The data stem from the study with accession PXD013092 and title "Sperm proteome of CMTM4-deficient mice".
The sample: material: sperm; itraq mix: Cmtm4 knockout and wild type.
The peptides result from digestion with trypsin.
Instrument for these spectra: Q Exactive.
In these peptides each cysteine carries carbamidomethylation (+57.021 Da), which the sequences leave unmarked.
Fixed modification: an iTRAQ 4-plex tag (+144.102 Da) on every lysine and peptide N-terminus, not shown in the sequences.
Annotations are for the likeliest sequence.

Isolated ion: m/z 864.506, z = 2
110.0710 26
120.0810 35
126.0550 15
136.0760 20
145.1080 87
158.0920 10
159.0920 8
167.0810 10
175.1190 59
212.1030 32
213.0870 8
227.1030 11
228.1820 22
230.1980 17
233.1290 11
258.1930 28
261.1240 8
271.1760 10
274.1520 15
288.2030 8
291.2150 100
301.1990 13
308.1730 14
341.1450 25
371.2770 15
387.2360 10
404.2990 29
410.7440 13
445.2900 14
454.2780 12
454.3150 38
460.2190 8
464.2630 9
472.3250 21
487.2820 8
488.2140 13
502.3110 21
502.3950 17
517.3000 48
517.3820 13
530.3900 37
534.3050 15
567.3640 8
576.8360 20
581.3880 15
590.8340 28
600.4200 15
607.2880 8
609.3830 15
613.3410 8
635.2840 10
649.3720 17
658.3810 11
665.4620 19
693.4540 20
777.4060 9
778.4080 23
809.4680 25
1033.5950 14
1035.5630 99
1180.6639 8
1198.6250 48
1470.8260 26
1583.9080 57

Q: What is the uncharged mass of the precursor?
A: Taking the proton mass 1.00728 off the m/z and then multiplying by 2 gives 1726.997 Da.

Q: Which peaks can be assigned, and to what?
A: 120.0810 = imm(F) | 136.0760 = imm(Y) | 145.1080 = cleaved tag | 158.0920 = y1-NH3 | 175.1190 = y1 | 227.1030 = int(PE) | 230.1980 = a1 | 233.1290 = int(YP-CO) | 258.1930 = b1 | 261.1240 = int(YP) | 271.1760 = y2-NH3 | 288.2030 = y2 | 341.1450 = int(PEN) | 488.2140 = int(PENF) | 502.3950 = a2 | 517.3000 = b6++ | 530.3900 = b2 | 590.8340 = b7++ | 635.2840 = int(PENFF) | 665.4620 = a3 | 693.4540 = b3 | 809.4680 = y6 | 1033.5950 = b6 | 1035.5630 = y8 | 1180.6639 = b7 | 1198.6250 = y9 | 1470.8260 = y10

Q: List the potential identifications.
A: IKYPENFFLLR - 99%

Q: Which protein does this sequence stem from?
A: Serine/threonine-protein phosphatase PP1-beta catalytic subunit (Ppp1cb, P62141), residues 111 to 121; number of other genes with the same peptide: 1.

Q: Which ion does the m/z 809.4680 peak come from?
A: Peak m/z 809.4680 -> y6: the last 6 residues (NFFLLR), charge 1+.